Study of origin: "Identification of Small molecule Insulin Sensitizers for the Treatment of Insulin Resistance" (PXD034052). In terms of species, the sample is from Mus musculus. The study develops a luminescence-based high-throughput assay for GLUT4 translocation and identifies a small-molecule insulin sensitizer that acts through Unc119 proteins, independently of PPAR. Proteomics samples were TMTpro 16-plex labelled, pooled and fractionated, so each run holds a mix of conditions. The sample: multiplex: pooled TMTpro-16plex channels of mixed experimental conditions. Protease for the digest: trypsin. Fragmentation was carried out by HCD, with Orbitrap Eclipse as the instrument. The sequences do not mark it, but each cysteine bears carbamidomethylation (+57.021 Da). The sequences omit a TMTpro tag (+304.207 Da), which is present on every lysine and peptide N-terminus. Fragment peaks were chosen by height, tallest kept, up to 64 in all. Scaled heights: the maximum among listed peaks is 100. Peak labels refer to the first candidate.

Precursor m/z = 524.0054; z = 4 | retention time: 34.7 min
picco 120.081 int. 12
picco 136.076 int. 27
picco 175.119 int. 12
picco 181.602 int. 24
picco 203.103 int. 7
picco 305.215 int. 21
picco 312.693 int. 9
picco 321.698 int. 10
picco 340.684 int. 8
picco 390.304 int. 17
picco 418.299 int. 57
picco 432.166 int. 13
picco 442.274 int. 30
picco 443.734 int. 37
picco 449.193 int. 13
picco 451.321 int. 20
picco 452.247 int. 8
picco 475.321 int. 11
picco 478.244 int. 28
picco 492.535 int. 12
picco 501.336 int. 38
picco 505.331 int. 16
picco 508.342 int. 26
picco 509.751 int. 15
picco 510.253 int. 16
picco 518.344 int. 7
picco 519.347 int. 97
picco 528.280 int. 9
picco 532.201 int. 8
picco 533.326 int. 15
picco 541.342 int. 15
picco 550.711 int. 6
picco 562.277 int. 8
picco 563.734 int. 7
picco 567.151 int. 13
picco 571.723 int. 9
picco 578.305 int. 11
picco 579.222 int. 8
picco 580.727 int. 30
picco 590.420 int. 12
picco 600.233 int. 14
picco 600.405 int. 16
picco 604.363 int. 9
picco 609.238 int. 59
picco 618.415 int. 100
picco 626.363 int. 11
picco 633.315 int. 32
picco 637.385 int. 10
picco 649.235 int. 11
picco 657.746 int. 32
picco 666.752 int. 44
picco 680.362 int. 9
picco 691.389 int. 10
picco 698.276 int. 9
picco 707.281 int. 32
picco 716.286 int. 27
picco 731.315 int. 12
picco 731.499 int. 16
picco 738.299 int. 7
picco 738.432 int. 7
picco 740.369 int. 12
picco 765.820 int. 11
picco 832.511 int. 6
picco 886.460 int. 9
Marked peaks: 618.415 [b3], 519.347 [b2], 418.299 [b1], 501.336 [b2-18], 633.315 [y5], 580.727 [y10^2+], 136.076 [Y immonium], 305.215 [tag ion], 390.304 [a1], 600.405 [b3-18], 449.193 [y3], 432.166 [y3-17], 175.119 [y1], 590.420 [a3], 571.723 [y10-18^2+], 532.201 [y9^2+], 562.277 [y4], 738.299 [y13^2+], 832.511 [b5]
Proposed sequence: LTVVDTPGYGDAINCR plus a calcium ion in place of two protons (+37.947 Da), site not determined (0.90)
From protein: Septin-2 (Septin2, P42208) | Protein's organism: Mus musculus | Measured neutral mass: 2091.992 Da